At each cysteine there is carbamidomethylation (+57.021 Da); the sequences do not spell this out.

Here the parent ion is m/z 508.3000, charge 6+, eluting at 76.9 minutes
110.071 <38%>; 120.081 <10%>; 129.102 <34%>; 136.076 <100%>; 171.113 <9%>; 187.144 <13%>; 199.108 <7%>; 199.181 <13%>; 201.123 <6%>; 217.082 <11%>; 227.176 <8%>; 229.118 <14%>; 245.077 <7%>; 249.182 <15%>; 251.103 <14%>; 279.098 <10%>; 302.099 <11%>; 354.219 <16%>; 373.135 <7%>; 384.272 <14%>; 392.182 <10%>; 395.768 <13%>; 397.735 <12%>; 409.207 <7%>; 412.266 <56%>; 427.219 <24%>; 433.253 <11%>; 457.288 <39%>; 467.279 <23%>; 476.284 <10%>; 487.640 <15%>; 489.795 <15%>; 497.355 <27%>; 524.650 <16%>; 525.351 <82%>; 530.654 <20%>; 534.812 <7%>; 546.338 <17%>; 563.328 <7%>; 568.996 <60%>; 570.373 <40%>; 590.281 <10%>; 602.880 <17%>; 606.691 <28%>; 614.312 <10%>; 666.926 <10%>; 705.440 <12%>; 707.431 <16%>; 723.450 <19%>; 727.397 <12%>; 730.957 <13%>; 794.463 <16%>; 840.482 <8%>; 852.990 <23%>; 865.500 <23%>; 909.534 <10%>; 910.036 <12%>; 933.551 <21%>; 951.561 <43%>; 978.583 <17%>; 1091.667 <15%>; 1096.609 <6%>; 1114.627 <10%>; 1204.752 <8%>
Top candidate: IRAALPTIDYLIDEGAKIILASHLGRPK
Estimated confidence: 99%
PTMs: none | Molecular formula: C139H234N38O38 | Matched intensity: 90% | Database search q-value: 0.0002 | Neutral mass: 3043.756 Da | Order taken from the database: I1-A4, P6-T7, I8-D9, G15-A16, G25-K28
Fragment assignments: imm(H) = 110.07; y1-H2O = 129.10; imm(Y) = 136.08; int. LG = 171.11; int. PT = 199.11; int. LI-CO = 199.18; int. ID-CO = 201.12; int. DE-CO = 217.08; int. LI = 227.18; int. ID = 229.12; int. DE = 245.08; int. DY-CO = 251.10; int. DY = 279.10; int. DEG = 302.10; y6++ = 354.22; int. DEGA = 373.14; a4 = 384.27; int. IDY = 392.18; y7++ = 397.74; b4 = 412.27; int. PTID = 427.22; y8++ = 433.25; y4 = 457.29; b9-H2O++ = 467.28; b9++ = 476.28; y14+++ = 487.64; y9++ = 489.80; a5 = 497.36; b5 = 525.35; y15+++ = 530.65; y10++ = 546.34; y16+++ = 569.00; y5 = 570.37; int. PTIDY = 590.28; y11++ = 602.88; y17+++ = 606.69; y12++ = 666.93; b7-H2O = 705.44; y6 = 707.43; b7 = 723.45; y14++ = 730.96; y7 = 794.46; y16++ = 852.99; y8 = 865.50; y17++ = 909.53; y17++ M+1 = 910.04; b9-H2O = 933.55; b9 = 951.56; y9 = 978.58; y10 = 1091.67; b10-H2O = 1096.61; b10 = 1114.63; y11 = 1204.75

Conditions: enzyme=trypsin. For these measurements the instrument was Orbitrap Exploris 480 and fragmentation was done by HCD.